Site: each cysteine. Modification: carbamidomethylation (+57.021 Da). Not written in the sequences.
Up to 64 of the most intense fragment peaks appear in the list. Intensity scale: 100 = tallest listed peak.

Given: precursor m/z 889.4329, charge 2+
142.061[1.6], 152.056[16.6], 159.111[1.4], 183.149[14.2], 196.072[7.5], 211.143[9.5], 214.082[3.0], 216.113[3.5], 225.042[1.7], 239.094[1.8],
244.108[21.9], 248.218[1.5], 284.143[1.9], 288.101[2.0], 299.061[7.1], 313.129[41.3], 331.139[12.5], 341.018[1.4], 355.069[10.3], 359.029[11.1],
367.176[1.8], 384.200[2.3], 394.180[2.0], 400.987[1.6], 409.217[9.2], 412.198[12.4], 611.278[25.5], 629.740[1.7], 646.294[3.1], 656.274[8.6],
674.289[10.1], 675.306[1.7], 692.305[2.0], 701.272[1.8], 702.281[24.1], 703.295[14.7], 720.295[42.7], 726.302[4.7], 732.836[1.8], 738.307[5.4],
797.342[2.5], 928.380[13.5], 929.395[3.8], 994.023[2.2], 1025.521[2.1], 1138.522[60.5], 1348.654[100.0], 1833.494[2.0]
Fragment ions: 409.217 [y3] | 611.278 [y5] | 726.302 [y6] | 797.342 [y7] | 928.380 [y8] | 1138.522 [y10] | 1348.654 [y12] | 244.108 [b2] | 331.139 [b3] | 313.129 [b3-H2O] | 412.198 [b4-H2O] | 216.113 [a2] | 183.149 [internal PL-CO] | 211.143 [internal PL]
Ranking:
1. GWSVPLPIMAN[+0.9840]SDFSR 0.99
Formula: C80H120N20O24S; Monoisotopic mass: 1776.8505 Da; Backbone bonds with an ion: 9 of 15; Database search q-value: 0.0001; From protein: Large ribosomal subunit protein uL4 (rpl-4, O02056); Position in protein: 276-291; Protein's organism: Caenorhabditis elegans

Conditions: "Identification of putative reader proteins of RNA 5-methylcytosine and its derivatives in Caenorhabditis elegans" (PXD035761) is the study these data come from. The origin of the sample is Caenorhabditis elegans. Protease used: trypsin. Source instrument: Q Exactive. Charge deconvolution was applied to those fragments whose charge was readable.